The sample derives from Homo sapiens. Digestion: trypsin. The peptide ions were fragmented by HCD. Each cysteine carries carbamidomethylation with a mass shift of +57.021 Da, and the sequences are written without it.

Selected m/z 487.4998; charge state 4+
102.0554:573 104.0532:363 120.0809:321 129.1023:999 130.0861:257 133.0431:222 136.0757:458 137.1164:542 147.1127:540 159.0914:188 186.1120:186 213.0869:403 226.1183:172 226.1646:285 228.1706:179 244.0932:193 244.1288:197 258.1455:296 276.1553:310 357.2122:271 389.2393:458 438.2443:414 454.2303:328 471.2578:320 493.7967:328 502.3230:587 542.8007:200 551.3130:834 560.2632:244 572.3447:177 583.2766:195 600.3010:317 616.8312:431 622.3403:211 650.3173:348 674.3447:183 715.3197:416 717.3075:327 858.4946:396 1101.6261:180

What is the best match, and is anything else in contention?
KVENEDMN(deam)KDQILLEK - 0.99

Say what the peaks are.
immonium E 102.0554, immonium M 104.0532, y1-H2O 129.1023, y1-NH3 130.0861, y1 147.1127, b2 228.1706, internal EN 244.0932, internal N(deam)K 244.1288, y2-H2O 258.1455, y2 276.1553, b3 357.2122, y3 389.2393, b4-NH3 454.2303, b4 471.2578, y8(2+) 493.7967, y4 502.3230, y9-NH3(2+) 542.8007, y9(2+) 551.3130, b5-NH3 583.2766, b5 600.3010, y10(2+) 616.8312, y11(2+) 674.3447, b6 715.3197, y7 858.4946, y9 1101.6261

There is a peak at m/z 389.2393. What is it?
m/z 389.2393: y3, the last 3 residues (LEK), charge 1+.

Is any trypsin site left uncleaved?
The count is 2, after K1 and K9.